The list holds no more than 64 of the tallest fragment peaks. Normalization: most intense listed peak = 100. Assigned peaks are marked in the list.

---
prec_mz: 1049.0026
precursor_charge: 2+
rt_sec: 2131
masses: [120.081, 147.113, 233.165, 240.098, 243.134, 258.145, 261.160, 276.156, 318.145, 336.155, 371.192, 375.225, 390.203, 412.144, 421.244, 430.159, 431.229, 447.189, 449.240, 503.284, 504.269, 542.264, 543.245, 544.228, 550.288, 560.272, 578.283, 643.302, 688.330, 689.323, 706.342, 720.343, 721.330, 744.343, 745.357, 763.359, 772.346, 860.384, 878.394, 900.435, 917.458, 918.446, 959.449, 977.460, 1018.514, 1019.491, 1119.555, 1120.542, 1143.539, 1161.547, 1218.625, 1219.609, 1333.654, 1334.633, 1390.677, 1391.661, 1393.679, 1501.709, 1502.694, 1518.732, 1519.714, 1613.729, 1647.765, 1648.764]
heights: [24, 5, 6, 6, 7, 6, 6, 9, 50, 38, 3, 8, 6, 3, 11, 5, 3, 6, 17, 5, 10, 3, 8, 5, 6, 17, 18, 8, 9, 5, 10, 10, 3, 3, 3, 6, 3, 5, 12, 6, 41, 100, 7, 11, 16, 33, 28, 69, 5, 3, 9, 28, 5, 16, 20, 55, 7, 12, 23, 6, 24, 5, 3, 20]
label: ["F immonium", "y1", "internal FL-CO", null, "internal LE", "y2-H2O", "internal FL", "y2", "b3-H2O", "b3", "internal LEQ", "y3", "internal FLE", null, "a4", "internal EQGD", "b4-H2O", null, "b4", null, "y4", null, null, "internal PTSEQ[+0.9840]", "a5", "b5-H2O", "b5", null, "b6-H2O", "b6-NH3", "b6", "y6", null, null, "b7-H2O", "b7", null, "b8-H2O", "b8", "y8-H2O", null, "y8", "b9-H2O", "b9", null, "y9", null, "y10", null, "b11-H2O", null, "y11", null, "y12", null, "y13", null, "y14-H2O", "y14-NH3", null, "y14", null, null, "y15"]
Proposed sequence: TSFLEQGDVTTPTSEQ[+0.9840]VEK
Conf.: strong
Modifications: deamidation on Q16; Monoisotopic mass: 2095.9797 Da; Error: +5.2 ppm; Share of listed intensity explained: 79%; Cleavages seen: 14 of 18; From protein: Mevalonate kinase (MVK, Q03426); Protein positions: 72-90; Species: Homo sapiens

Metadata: Sample: Homo sapiens. Note that fragmentation was by HCD.